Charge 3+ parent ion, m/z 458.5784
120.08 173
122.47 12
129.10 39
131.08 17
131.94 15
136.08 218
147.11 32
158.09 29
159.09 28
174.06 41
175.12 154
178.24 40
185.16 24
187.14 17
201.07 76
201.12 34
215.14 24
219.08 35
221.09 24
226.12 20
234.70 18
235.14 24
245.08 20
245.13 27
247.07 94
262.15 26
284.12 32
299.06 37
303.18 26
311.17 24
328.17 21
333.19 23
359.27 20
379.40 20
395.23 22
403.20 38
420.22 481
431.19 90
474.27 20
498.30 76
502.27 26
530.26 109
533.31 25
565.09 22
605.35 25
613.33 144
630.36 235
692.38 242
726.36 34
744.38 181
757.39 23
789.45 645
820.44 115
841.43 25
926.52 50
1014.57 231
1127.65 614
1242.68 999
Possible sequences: {"MDLLRDPISASR": "99%"}
PTMs: none; Explained intensity: 59%; Bond coverage: 9 of 11; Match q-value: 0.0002; Observed mass: 1372.713 Da
Ions assigned: 175.12 y1, 262.15 y2, 333.19 y3, 420.22 y4, 533.31 y5, 630.36 y6, 1014.57 y9, 1127.65 y10, 1242.68 y11, 247.07 b2, 744.38 b6, 841.43 b7, 158.09 y1-NH3, 245.13 y2-NH3, 403.20 y4-NH3, 613.33 y6-NH3, 726.36 b6-H2O, 219.08 a2, 201.12 internal IS, 498.30 internal DLLR

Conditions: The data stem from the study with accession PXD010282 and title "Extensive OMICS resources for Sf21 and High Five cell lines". Species in the dataset: Spodoptera frugiperda and Trichoplusia ni. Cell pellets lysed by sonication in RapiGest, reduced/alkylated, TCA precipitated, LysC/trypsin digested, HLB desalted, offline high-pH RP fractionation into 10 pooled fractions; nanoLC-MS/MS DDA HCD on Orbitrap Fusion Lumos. Conditions of this sample: strain: High Five; material: cells; extract: tryptic peptides, high pH reversed-phase prefractionated; method: MaxQuant Andromeda peak list, HCD FTMS. The protein sample was treated with trypsin for digestion. These are deconvoluted peaks, so an ion of higher charge, the precursor included, can appear at its 1+ m/z.